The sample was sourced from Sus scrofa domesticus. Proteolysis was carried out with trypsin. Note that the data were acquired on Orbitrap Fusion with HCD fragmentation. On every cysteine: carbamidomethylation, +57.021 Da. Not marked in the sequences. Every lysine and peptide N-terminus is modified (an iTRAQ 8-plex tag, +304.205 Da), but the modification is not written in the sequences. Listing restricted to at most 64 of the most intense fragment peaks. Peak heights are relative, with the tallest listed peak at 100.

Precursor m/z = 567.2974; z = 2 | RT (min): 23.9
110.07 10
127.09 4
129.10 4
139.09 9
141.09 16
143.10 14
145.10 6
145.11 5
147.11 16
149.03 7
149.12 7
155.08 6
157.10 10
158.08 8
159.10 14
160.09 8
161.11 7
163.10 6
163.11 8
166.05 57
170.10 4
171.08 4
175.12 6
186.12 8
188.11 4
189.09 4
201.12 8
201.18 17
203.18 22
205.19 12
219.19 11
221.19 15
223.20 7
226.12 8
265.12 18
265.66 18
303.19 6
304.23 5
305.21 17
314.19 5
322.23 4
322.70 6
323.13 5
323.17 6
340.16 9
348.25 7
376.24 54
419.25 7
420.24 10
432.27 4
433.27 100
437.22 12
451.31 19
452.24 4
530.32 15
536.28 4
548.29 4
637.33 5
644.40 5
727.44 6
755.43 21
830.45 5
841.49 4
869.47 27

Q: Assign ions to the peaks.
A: y1 166.05; y2-CH4SO 201.12; y2 265.12; internal PPQ 323.17; internal PQN 340.16; a1 348.25; b1 376.24; b2 433.27; internal PPQN 437.22; b3 530.32; internal PPQNV 536.28; y6-CH4SO 637.33; a5 727.44; b5 755.43; b6 869.47

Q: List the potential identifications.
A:
- AGPPQNVM(ox): 99%

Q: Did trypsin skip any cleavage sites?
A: The peptide contains none.